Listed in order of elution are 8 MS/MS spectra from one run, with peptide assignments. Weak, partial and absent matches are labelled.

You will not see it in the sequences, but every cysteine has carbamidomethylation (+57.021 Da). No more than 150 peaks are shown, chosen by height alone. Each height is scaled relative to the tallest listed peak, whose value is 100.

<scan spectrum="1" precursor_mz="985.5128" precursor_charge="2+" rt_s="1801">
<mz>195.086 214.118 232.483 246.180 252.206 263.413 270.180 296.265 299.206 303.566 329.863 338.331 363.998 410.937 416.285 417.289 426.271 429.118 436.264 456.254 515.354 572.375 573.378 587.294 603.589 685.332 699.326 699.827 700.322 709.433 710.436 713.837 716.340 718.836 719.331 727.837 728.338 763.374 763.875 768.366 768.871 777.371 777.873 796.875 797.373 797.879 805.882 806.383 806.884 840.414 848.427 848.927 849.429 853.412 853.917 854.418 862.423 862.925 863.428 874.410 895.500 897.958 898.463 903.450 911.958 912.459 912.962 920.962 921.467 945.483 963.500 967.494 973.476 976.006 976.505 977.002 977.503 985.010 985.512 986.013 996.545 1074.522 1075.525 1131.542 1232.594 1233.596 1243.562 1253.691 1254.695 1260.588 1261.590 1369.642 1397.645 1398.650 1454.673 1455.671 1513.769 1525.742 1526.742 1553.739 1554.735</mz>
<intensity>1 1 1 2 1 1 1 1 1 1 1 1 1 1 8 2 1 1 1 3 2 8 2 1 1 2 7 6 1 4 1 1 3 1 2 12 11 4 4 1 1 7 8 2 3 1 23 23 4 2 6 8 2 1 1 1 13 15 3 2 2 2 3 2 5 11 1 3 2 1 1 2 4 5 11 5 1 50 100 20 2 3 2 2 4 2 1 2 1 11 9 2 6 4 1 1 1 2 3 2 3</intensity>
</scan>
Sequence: RAVEMEGTVTGEHGVGLVK isolated at M+1
Conf.: firm
Elemental formula: C83H141N25O28S
Peak identities: 195.086: internal HG, 214.118: internal GVG, 246.180: y2, 270.180: internal VGL, 416.285: y4, 417.289: y4 M+1, 456.254: b4, 515.354: y5, 572.375: y6, 573.378: y6 M+1, 587.294: b5, 699.326: b13(2+), 699.827: b13(2+) M+1, 700.322: b13(2+) M+2, 709.433: y7, 710.436: y7 M+1, 716.340: b6, 718.836: b14-H2O(2+), 719.331: b14-NH3(2+), 727.837: b14(2+), 728.338: b14(2+) M+1, 768.366: b15-H2O(2+), 768.871: b15-H2O(2+) M+1, 777.371: b15(2+), 777.873: b15(2+) M+1, 796.875: b16-H2O(2+), 797.373: b16-NH3(2+), 797.879: b16-NH3(2+) M+1, 805.882: b16(2+), 806.383: b16(2+) M+1, 806.884: b16(2+) M+2, 853.412: b17-H2O(2+), 853.917: b17-H2O(2+) M+1, 854.418: b17-H2O(2+) M+2, 862.423: b17(2+), 862.925: y17-NH3(2+), 863.428: y17-NH3(2+) M+1, 874.410: b8, 895.500: y9, 897.958: y18-H2O(2+), 898.463: y18-H2O(2+) M+1, 903.450: b18-NH3(2+), 911.958: b18(2+), 912.459: b18(2+) M+1, 912.962: b18(2+) M+2, 945.483: a9, 973.476: b9, 976.006: parent-H2O(2+), 976.505: parent-NH3(2+), 977.002: parent-NH3(2+) M+1, 977.503: parent-NH3(2+) M+2, 985.010: parent(2+), 985.512: parent(2+) M+1, 986.013: parent(2+) M+2, 996.545: y10, 1074.522: b10, 1075.525: b10 M+1, 1131.542: b11, 1232.594: a12, 1233.596: a12 M+1, 1243.562: b12-NH3, 1253.691: y13, 1254.695: y13 M+1, 1260.588: b12, 1261.590: b12 M+1, 1369.642: a13, 1397.645: b13, 1398.650: b13 M+1, 1454.673: b14, 1455.671: b14 M+1, 1513.769: y15, 1525.742: a15, 1526.742: a15 M+1, 1553.739: b15, 1554.735: b15 M+1

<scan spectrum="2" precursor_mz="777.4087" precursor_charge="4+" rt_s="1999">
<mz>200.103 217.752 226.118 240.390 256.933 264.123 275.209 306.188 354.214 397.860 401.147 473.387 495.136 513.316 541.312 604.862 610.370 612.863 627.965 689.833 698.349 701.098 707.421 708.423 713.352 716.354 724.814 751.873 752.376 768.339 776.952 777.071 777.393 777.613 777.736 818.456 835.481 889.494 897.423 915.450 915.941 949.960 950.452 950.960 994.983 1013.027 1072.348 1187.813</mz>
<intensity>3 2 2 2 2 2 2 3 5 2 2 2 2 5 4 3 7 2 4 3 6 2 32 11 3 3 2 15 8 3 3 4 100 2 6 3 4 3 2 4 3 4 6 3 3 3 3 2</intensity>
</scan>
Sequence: LVPPPPPPPAETQHANAPTESAAQPPPQIR isolated at M+1
Conf.: tentative
Peak identities: 354.214: y6(2+), 513.316: y4, 610.370: y5, 707.421: y6, 708.423: y6 M+1, 818.456: y7-NH3, 835.481: y7, 889.494: y8-NH3

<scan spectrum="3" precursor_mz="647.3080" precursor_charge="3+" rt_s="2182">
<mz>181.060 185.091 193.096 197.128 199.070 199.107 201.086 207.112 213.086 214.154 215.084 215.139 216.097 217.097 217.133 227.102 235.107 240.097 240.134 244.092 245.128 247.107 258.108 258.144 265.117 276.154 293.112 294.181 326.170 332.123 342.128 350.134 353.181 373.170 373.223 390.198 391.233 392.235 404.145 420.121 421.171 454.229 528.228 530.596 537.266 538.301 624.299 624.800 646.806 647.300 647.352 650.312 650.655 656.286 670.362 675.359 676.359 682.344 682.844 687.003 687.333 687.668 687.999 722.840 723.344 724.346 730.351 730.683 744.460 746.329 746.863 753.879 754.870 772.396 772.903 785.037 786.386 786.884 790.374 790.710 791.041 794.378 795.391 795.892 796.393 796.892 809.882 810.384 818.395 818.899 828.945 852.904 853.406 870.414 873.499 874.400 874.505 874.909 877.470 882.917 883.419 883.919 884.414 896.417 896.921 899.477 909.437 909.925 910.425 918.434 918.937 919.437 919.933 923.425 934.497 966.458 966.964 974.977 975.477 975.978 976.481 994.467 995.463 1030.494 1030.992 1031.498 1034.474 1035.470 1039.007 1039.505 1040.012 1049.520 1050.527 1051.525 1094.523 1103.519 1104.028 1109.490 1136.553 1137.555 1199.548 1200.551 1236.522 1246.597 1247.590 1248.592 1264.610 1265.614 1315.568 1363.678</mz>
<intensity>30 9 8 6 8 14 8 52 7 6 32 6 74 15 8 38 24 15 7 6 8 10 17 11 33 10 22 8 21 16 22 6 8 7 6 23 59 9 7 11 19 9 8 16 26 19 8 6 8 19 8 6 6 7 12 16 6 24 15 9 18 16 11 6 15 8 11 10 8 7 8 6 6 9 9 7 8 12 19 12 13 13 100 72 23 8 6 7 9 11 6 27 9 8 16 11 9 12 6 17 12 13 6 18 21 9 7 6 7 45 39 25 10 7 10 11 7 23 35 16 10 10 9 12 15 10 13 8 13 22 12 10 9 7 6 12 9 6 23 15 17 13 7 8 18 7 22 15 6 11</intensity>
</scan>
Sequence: FSDPEVQSDMKHFPFK isolated at M+1
Conf.: firm
Elemental formula: C89H127N21O26S
Peak identities: 207.112: a2, 217.097: b2-H2O, 235.107: b2, 294.181: y2, 326.170: internal PEV, 332.123: b3-H2O, 342.128: internal DPE, 350.134: b3, 373.223: y3-H2O, 391.233: y3, 392.235: y3 M+1, 454.229: internal PEVQ, 530.596: y13(3+), 538.301: y4, 624.299: y10-NH3(2+), 624.800: y10-NH3(2+) M+1, 656.286: internal PEVQSD, 675.359: y5, 676.359: y5 M+1, 682.344: y11(2+), 682.844: y11(2+) M+1, 746.863: y12(2+), 786.386: y13-H2O(2+), 786.884: y13-NH3(2+), 795.391: y13(2+), 795.892: y13(2+) M+1, 796.393: y13(2+) M+2, 796.892: y13(2+) M+3, 852.904: y14(2+), 853.406: y14(2+) M+1, 896.417: y15(2+), 896.921: y15(2+) M+1, 934.497: y7, 1049.520: y8, 1050.527: y8 M+1, 1051.525: y8 M+2, 1136.553: y9, 1137.555: y9 M+1, 1246.597: y10-H2O, 1247.590: y10-NH3, 1248.592: y10-NH3 M+1, 1264.610: y10, 1265.614: y10 M+1, 1363.678: y11

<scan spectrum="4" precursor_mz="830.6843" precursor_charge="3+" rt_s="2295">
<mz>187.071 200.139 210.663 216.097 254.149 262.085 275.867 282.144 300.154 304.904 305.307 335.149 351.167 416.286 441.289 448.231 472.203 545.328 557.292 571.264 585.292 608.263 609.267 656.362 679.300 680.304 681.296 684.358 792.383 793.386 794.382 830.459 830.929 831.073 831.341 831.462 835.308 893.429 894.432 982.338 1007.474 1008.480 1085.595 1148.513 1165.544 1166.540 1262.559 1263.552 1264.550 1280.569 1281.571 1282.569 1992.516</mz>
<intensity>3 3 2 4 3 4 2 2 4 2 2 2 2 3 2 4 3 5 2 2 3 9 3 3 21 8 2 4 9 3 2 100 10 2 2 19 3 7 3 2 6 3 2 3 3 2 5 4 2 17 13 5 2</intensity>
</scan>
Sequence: EGICGSCAM[Oxidation]NIN[Deamidated]GTNTLACLCR isolated at M+1
Conf.: good
Elemental formula: C95H161N31O37S5
Peak identities: 187.071: b2, 216.097: internal TN, 262.085: internal M[Oxidation]N, 282.144: b3-H2O, 300.154: b3, 335.149: y2, 448.231: y3, 608.263: y4, 609.267: y4 M+1, 679.300: y5, 680.304: y5 M+1, 792.383: y6, 793.386: y6 M+1, 835.308: b8, 893.429: y7, 894.432: y7 M+1, 982.338: b9, 1007.474: y8, 1008.480: y8 M+1, 1148.513: y10-NH3, 1165.544: y10, 1166.540: y10 M+1, 1262.559: y11-H2O, 1263.552: y11-H2O M+1, 1264.550: y11-H2O M+2, 1280.569: y11, 1281.571: y11 M+1, 1282.569: y11 M+2

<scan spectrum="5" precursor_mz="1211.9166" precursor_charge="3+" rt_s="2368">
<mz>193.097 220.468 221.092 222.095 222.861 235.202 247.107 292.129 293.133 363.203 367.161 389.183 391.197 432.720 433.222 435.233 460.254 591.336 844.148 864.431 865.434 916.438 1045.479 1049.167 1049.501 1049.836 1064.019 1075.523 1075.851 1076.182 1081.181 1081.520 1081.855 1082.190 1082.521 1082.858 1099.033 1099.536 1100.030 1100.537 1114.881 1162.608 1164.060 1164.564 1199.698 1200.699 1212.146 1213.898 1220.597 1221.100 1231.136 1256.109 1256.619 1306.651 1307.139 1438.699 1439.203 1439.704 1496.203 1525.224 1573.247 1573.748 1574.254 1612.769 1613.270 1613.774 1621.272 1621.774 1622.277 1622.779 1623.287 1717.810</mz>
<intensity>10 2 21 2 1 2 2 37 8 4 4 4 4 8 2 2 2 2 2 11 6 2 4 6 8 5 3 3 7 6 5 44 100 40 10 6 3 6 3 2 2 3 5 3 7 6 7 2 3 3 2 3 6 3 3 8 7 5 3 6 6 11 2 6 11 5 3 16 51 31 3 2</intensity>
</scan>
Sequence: GYAVPPGDTYTAIEAPKGEMGVYVVSDGSERPYR isolated at M+2
Conf.: tentative
Peak identities: 193.097: a2, 221.092: b2, 222.095: b2 M+1, 292.129: b3, 293.133: b3 M+1, 363.203: a4, 367.161: internal PPGD, 391.197: b4, 432.720: y7(2+), 433.222: y7(2+) M+1, 435.233: y3, 591.336: y4, 864.431: y7, 865.434: y7 M+1, 1099.033: y20(2+), 1099.536: y20(2+) M+1, 1100.030: y20(2+) M+2, 1100.537: y20(2+) M+3, 1612.769: y30-NH3(2+), 1613.270: y30-NH3(2+) M+1, 1613.774: y30-NH3(2+) M+2, 1621.272: y30(2+), 1621.774: y30(2+) M+1, 1622.277: y30(2+) M+2, 1622.779: y30(2+) M+3

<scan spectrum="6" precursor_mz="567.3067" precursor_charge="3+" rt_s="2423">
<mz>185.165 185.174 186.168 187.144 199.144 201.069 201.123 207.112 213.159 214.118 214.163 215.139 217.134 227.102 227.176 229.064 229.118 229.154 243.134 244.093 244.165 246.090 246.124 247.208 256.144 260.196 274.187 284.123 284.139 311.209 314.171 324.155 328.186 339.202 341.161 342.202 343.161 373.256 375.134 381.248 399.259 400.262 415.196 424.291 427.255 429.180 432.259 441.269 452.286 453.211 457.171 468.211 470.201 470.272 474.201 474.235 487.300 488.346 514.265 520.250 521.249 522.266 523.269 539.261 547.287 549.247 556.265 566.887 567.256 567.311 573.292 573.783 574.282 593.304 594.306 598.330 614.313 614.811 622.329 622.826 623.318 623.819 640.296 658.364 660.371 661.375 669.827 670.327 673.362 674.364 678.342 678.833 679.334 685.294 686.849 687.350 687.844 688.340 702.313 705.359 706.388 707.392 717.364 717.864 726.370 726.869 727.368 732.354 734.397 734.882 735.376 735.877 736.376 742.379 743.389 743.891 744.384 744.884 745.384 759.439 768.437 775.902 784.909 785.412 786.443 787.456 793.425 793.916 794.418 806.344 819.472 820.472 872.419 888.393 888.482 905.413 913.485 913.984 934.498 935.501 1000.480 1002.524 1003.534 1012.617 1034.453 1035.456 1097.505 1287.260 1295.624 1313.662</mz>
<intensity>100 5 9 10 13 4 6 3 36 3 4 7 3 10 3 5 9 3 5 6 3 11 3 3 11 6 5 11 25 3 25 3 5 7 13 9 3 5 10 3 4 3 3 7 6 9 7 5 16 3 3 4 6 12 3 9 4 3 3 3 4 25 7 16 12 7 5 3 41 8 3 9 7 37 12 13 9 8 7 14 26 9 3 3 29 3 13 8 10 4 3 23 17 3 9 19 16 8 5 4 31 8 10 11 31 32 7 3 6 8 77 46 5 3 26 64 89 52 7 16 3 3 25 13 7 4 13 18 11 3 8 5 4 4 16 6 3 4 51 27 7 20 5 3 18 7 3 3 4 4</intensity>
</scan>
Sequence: LVLEVAQHLGENVVR, carrying an aluminium ion in place of three protons (+23.958 Da) at an undetermined site
Conf.: good
Peak identities: 185.165: a2, 186.168: a2 M+1, 213.159: b2, 214.163: b2 M+1, 274.187: y2, 342.202: internal VLE, 373.256: y3, 441.269: internal VLEV, 470.272: y4-NH3, 474.235: y8(2+), 487.300: y4, 567.311: parent(3+), 573.783: y10(2+), 574.282: y10(2+) M+1, 614.313: y11-H2O(2+), 614.811: y11-H2O(2+) M+1, 623.318: y11(2+), 623.819: y11(2+) M+1, 640.296: y5, 678.833: y12-H2O(2+), 679.334: y12-H2O(2+) M+1, 705.359: b13-NH3(2+), 735.376: y13-H2O(2+), 735.877: y13-H2O(2+) M+1, 736.376: y13-H2O(2+) M+2, 744.384: y13(2+), 744.884: y13(2+) M+1, 745.384: y13(2+) M+2, 784.909: y14-H2O(2+), 785.412: y14-H2O(2+) M+1, 793.916: y14(2+), 794.418: y14(2+) M+1

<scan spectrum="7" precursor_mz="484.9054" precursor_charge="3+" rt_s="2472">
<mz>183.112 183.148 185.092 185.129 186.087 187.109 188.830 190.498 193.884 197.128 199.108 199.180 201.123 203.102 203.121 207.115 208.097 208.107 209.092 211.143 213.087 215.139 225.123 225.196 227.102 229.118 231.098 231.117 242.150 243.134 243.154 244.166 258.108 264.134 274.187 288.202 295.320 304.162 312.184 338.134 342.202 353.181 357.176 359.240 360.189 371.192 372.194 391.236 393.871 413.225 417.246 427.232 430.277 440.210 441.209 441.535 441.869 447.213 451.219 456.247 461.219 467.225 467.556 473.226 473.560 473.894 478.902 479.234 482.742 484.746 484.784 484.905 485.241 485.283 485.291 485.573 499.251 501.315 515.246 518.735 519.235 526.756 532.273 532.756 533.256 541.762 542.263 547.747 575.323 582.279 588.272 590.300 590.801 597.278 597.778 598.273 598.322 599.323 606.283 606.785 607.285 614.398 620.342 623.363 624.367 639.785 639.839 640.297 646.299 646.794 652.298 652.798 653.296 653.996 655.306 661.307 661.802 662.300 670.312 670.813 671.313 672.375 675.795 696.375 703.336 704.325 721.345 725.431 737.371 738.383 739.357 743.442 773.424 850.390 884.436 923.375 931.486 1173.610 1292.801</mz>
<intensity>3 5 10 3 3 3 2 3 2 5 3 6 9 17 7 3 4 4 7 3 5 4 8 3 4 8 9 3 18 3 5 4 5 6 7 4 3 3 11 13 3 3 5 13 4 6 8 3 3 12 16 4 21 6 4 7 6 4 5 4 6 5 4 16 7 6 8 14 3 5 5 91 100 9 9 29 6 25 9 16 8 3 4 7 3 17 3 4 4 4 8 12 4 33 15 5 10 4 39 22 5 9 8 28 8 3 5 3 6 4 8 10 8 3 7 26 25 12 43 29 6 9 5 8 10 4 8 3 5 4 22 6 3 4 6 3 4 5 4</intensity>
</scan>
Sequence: not identified

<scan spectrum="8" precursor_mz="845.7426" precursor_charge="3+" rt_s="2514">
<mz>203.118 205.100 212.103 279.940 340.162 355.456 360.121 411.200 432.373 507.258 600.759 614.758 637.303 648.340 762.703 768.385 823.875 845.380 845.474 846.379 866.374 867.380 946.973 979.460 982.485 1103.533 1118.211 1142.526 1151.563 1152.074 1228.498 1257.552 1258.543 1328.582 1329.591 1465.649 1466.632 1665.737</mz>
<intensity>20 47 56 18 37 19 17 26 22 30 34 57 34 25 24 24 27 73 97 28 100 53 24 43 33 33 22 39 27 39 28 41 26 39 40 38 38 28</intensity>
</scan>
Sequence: MTPNQALLSLHADYIGGDNANYR isolated at M+1
Conf.: good
Elemental formula: C109H168N32O36S
Peak identities: 205.100: a2, 212.103: internal PN, 340.162: internal PNQ, 411.200: internal PNQA, 637.303: y5, 866.374: y8, 867.380: y8 M+1, 979.460: y9, 1142.526: y10, 1151.563: y21(2+), 1152.074: y21(2+) M+1, 1257.552: y11, 1328.582: y12, 1329.591: y12 M+1, 1465.649: y13, 1665.737: y15

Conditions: Taxonomy: Thermochaetoides thermophila. Sample details: material: purified mitochondrial complex I. Protease used: trypsin. Instrument: Orbitrap Fusion Lumos, HCD.